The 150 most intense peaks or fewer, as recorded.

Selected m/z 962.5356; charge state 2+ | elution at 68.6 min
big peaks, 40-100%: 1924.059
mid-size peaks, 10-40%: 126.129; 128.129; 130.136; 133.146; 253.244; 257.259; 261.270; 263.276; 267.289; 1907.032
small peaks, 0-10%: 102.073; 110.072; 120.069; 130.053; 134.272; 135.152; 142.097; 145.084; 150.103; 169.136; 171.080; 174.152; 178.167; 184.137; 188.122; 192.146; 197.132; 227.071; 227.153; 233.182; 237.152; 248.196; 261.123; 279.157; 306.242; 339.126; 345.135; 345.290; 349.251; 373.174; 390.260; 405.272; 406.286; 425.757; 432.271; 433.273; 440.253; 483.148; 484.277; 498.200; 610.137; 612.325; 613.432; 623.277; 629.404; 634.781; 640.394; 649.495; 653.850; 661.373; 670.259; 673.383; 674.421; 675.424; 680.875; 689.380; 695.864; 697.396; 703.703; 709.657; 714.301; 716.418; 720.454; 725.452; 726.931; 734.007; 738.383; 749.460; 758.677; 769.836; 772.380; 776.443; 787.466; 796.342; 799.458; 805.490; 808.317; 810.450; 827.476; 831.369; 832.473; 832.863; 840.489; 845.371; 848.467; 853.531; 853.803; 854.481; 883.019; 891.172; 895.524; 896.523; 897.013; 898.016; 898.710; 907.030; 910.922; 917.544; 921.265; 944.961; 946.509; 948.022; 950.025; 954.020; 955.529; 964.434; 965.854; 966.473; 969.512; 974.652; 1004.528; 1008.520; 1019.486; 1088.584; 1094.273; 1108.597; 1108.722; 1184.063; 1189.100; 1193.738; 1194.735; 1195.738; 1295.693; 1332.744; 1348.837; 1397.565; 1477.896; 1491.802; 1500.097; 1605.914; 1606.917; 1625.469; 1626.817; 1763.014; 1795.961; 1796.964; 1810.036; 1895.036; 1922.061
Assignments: y2+ +QN (261.123), y6+ (1008.520), y9+ +STV (1295.693), y11+ +PV (1491.802), b1+ +(tmtpro)-Q (433.273), b3+ +PV (629.404), b4+ +S (716.418), b7+ +TVK(tmtpro) (1348.837), b8+ +E (1477.896), b9+ +E (1606.917), b10++ +G (832.473), b11++ +Q (896.523), b5-H2O+ (799.458), a1+ (405.272), p-NH3++ (954.020), p+ (1924.059), reporter (126.129), reporter (128.129), reporter (130.136), reporter (133.146), reporter (135.152)
Match: (tmtpro)-QPVSTVK(tmtpro)EEGQN, very likely
PTMs: a TMTpro tag on the N-terminus and a TMTpro tag on K7; Monoisotopic mass: 1923.0559 Da; Precursor error: +0.4 ppm; Intensity explained: 57%; Cleavages seen: 9 of 11; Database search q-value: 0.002; Taxon: Cricetulus griseus; Measured neutral mass: 1923.057 Da; Peptide ends: one end was not made by the enzyme; Residues the ladder does not order: P2-V3, T5-V6

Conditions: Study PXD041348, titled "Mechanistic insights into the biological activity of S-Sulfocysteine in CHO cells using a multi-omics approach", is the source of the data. The origin of the sample is Cricetulus griseus. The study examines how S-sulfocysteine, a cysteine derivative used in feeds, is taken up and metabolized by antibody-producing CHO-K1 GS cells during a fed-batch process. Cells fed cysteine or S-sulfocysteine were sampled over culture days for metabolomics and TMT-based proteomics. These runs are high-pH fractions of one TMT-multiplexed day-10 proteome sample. Sample details: run type: fraction series; strain: CHO-K1 GS; material: cells; extract: tryptic peptides, high pH reversed-phase fraction; fraction: fraction 2. For digestion, trypsin was used. Measured on timsTOF Pro.